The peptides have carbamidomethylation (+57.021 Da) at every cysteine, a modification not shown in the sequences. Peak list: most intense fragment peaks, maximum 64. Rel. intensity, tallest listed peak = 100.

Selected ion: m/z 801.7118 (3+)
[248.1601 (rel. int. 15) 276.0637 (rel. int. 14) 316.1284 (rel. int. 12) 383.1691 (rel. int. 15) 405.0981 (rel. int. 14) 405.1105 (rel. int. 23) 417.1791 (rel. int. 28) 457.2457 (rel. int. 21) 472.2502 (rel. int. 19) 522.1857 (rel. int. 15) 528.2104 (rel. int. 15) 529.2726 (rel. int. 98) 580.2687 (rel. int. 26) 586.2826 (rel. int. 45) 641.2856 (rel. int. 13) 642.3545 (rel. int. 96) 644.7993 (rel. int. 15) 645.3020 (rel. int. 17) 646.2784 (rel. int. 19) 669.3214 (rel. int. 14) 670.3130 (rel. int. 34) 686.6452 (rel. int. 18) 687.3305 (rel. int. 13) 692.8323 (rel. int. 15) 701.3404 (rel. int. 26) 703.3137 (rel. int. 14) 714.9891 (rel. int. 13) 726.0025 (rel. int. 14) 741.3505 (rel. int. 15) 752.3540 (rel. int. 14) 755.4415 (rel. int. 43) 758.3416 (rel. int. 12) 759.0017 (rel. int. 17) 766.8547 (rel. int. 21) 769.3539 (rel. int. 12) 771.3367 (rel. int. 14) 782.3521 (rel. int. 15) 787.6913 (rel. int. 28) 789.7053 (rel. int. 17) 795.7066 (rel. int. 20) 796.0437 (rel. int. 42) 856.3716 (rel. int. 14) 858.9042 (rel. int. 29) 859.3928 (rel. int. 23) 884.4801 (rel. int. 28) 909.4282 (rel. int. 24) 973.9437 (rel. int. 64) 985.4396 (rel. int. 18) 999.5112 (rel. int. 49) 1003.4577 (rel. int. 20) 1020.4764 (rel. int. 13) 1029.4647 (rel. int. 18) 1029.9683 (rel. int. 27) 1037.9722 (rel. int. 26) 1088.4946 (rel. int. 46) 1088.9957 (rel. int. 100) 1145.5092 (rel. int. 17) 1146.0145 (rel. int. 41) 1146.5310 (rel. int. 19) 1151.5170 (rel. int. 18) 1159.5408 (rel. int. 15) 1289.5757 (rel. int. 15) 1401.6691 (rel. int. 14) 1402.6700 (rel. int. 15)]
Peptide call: LNTQETWELECDE(me)VLGSHTK (prob. 0.50)
Measured neutral mass: 2402.114 Da
Interpreted peaks: 248.1601 y2 | 472.2502 y4 | 529.2726 y5 | 642.3545 y6 | 884.4801 y8 | 999.5112 y9 | 1159.5408 y10 | 580.2687 y10^2 | 644.7993 y11^2 | 1401.6691 y12 | 701.3404 y12^2 | 858.9042 y14^2 | 909.4282 y15^2 | 973.9437 y16^2 | 1037.9722 y17^2 | 1088.4946 y18^2 | 726.0025 y18^3 | 1145.5092 y19^2 | 457.2457 b4 | 586.2826 b5 | 687.3305 b6 | 692.8323 y12-NH3^2 | 1029.4647 y17-NH3^2 | 669.3214 b6-H2O | 795.7066 parent-H2O^3 | 276.0637 CD internal | 316.1284 WE internal | 383.1691 GSHT internal | 405.1105 ECD internal | 417.1791 ETW internal | 645.3020 y11^2 M+1 | 796.0437 parent-H2O^3 M+1 | 1029.9683 y17-NH3^2 M+1 | 1088.9957 y18^2 M+1 | 1146.0145 y19^2 M+1 | 1402.6700 y12 M+1

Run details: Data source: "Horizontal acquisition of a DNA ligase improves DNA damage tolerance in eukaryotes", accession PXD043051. The specimen is from Adineta vaga. Experimental condition: material: whole animal soluble protein extract. Enzyme: trypsin. Spectra were acquired on timsTOF Pro.